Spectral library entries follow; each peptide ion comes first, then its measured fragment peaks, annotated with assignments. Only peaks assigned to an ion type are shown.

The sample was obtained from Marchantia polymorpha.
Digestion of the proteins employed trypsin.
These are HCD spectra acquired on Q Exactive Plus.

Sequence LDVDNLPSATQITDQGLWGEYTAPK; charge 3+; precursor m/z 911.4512
101.071 109 Imm-Q
129.102 110 y(1)-H2O
130.086 45 y(1)-NH3
136.075 99 Imm-Y
147.112 150 y(1)
159.091 358 Imm-W
215.102 63 int DV
217.081 54 int TD
226.154 120 y(2)-H2O
228.133 66 int NL
229.117 153 b(2)
230.077 100 int DN
230.112 119 int TQ
238.117 51 int PSA-H2O
244.090 58 int DQ
244.165 999 y(2)
256.129 57 int PSA
301.112 75 int DQG
315.201 308 y(3)
328.185 59 b(3)
329.144 106 int VDN
343.159 141 int DNL
343.197 55 int TQI
345.138 54 int TDQ
357.176 64 int PSAT
373.150 49 int WGE
402.162 61 int TDQG
414.232 45 int ATQI
416.249 185 y(4)
442.227 111 int VDNL
443.212 104 b(4)
444.168 66 int DVDN
467.224 86 y(8)-H2O²⁺
467.719 51 y(8)-NH3²⁺
476.226 55 y(8)²⁺
485.234 230 int PSATQ
529.259 80 a(5)
540.225 175 b(5)-NH3
557.254 350 b(5)
579.312 247 y(5)
598.319 240 int PSATQI
616.307 57 y(11)-H2O²⁺
625.318 202 y(11)²⁺
642.342 116 a(6)
652.328 56 b(6)-H2O
653.312 304 b(6)-NH3
670.338 572 b(6)
765.375 869 y(7)
925.456 111 b(9)
951.454 896 y(8)
1022.995 66 y(19)-H2O²⁺
1023.498 98 y(19)-NH3²⁺
1032.006 219 y(19)²⁺
1064.537 180 y(9)
1121.558 441 y(10)
1136.559 49 b(11)-H2O
1137.540 46 b(11)-NH3
1154.566 97 b(11)
1232.592 103 y(11)-NH3
1249.619 145 y(11)
1267.639 63 b(12)
1364.649 184 y(12)
1465.691 331 y(13)
1578.777 89 y(14)
Match confidence: firm, 99%